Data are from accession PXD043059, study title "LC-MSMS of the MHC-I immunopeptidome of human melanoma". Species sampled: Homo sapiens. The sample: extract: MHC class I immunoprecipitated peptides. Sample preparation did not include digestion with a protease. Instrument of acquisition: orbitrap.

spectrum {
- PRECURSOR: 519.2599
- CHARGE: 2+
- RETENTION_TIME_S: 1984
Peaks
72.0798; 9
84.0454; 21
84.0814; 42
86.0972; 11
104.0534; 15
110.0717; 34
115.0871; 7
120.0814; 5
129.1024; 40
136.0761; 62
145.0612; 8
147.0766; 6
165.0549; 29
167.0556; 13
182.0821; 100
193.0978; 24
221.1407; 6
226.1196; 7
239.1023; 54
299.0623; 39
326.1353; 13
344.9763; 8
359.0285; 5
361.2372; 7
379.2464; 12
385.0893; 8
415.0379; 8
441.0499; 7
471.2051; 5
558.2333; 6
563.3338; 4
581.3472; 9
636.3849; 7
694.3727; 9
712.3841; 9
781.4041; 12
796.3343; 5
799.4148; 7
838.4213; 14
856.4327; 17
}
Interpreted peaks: 84.0814: K-NH3 immonium, 86.0972: L/I immonium, 104.0534: M immonium, 110.0717: H immonium, 136.0761: Y immonium, 145.0612: int SG, 182.0821: y1, 239.1023: y2, 326.1353: y3, 361.2372: b3-H2O, 379.2464: b3, 471.2051: int HTTM, 563.3338: b5-H2O, 581.3472: b5, 694.3727: b6-H2O, 712.3841: b6, 781.4041: b7-H2O, 796.3343: y7, 799.4148: b7, 838.4213: b8-H2O, 856.4327: b8
Interpretation: KIHTTMSGY, probability 0.99
Chemical formula: C45H72N12O14S | Calculated mass: 1036.5012 Da | Mass error: +3.9 ppm | Bonds covered: 6 of 8 | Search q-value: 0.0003 | Protein match: Nucleolar protein 6 (NOL6, Q9H6R4) | Protein's organism: Homo sapiens | Measured neutral mass: 1036.505 Da